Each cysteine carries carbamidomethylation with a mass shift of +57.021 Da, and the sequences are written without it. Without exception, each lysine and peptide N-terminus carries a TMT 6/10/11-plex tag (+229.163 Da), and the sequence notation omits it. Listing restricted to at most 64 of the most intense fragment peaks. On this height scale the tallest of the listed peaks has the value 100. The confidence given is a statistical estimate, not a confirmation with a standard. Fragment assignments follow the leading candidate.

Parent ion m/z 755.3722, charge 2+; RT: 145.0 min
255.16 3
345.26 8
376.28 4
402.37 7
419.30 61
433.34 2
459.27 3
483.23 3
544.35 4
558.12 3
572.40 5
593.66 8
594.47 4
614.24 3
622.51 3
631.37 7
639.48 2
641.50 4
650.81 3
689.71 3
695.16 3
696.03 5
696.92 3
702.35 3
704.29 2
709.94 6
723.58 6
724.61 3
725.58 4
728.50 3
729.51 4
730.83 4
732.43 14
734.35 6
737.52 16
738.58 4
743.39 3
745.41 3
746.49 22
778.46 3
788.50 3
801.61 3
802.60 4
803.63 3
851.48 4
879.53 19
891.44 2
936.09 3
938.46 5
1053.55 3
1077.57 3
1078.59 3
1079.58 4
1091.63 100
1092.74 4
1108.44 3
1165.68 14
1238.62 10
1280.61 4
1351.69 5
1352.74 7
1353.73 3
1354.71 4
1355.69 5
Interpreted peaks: 255.16 y2-NH3, 345.26 b1, 419.30 y3, 459.27 b3, 544.35 a4, 572.40 b4, 631.37 y5, 732.43 b5, 746.49 p-H2O++, 778.46 y6, 851.48 a6, 879.53 b6, 938.46 y7, 1091.63 b8, 1092.74 b8 M+1, 1165.68 y10, 1238.62 b9
Peptide call: DGGLCFPDFPR (very strong, 99%)
Theoretical neutral mass: 1508.7285 Da | Mass error: +0.9 ppm | Backbone bonds with an ion: 7 of 10 | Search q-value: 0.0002 | Organism: Homo sapiens | Precursor neutral mass: 1508.730 Da | Stretches of unproven order: P7-D8, P10-R11

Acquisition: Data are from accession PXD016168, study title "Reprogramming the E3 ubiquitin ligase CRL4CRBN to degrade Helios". Species of origin: Homo sapiens. Experimental condition: run type: fraction series; strain: Jurkat; material: cells; health: T-cell acute lymphoblastic leukemia cell line; time: 4 hours; tmt channels: vehicle (DMSO) x3, ALV1 1 µM, ALV2 1 µM; fraction: 20. Digest: trypsin. Note that the data were acquired on Orbitrap Fusion Lumos with CID fragmentation. Fragments were measured at unit resolution, so match them within 0.5 m/z.